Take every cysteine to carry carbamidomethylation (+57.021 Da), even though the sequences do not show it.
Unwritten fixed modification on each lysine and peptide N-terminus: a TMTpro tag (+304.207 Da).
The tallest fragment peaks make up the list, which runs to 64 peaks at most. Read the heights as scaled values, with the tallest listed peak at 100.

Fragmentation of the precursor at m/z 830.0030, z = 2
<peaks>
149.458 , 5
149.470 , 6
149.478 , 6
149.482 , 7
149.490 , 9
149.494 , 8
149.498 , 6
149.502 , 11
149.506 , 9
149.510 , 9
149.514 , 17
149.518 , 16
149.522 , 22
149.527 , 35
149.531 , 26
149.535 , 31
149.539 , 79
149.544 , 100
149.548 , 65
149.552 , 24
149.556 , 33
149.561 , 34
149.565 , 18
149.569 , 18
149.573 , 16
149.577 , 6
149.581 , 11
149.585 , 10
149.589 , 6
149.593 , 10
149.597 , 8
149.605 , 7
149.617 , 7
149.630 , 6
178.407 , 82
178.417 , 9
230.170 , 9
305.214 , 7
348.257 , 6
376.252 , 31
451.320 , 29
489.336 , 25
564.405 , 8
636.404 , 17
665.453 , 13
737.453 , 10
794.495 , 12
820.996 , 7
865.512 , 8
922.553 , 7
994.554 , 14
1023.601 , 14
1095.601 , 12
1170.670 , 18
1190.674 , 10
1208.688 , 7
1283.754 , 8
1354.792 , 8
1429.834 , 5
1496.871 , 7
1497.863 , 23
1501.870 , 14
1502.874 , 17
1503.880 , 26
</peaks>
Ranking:
  AIFTQETIK	0.99
Modifications: only the fixed ones; Matched intensity: 23%; Bonds covered: 8 of 8; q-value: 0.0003; From protein: TATA element modulatory factor (TMF1, P82094); Organism: Homo sapiens; Measured neutral mass: 1657.991 Da
Fragment matches: 305.214 [whole tag], 348.257 [a1], 376.252 [b1], 451.320 [y1], 489.336 [b2], 564.405 [y2], 636.404 [b3], 665.453 [y3], 737.453 [b4], 794.495 [y4], 820.996 [prec-H2O++], 865.512 [b5], 922.553 [y5], 994.554 [b6], 1023.601 [y6], 1095.601 [b7], 1170.670 [y7], 1190.674 [b8-H2O], 1208.688 [b8], 1283.754 [y8]

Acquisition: The sample material stems from Homo sapiens. The study asks whether O-acetyl-ADP-ribose, a byproduct of sirtuin deacetylation, and related metabolites bind proteins. HCT116 cell lysates were treated with water or each metabolite, heated over a temperature gradient, and the soluble proteome was quantified in one TMTpro multiplex using a proteome integral solubility (PISA) assay. The runs are basic reversed-phase fractions of that single multiplex. Conditions of this sample: strain: HCT116; material: cell lysate; extract: soluble fraction after 48-58 °C heat gradient; multiplexed treatments: water control, O-acetyl-ADP-ribose, ADP-ribose, nicotinamide, NAD, AMP (1 mM each). Enzyme used for proteolysis: trypsin. MS/MS on Orbitrap Fusion Lumos, fragmentation by HCD.